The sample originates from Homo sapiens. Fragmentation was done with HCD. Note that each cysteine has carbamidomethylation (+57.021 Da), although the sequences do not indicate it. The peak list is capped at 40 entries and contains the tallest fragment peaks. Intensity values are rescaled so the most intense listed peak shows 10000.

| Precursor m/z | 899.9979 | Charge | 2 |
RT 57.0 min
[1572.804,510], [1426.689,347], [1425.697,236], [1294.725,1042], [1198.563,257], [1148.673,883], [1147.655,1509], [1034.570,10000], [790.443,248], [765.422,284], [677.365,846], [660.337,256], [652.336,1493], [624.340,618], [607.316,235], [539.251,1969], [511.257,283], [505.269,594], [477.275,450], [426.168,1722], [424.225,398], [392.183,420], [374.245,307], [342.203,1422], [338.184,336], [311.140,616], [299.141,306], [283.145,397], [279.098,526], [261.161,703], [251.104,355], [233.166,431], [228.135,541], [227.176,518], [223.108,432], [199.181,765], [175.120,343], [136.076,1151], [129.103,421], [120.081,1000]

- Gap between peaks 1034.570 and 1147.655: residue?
  The peaks are 113.085 apart, matching leucine or isoleucine (L/I) with residue mass 113.084.

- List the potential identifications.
  LIDYFIPFLPLEYR (99%)

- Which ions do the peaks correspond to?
  y(1) = 175.120; y(2) = 338.184; y(5) = 677.365; y(6) = 790.443; y(8) = 1034.570; y(9) = 1147.655; y(10) = 1294.725; y(12) = 1572.804; b(2) = 227.176; b(3) = 342.203; b(4) = 505.269; b(5) = 652.336; b(6) = 765.422; y(5)-NH3 = 660.337; a(2) = 199.181; a(4) = 477.275; a(5) = 624.340; internal-FI-CO = 233.166; internal-DY-CO = 251.104; internal-FI = 261.161; internal-DY = 279.098; internal-YF-CO = 283.145; internal-YF = 311.140; internal-IDY = 392.183; internal-YFI = 424.225; internal-DYF = 426.168; internal-IDYF = 539.251; Imm-F = 120.081; Imm-Y = 136.076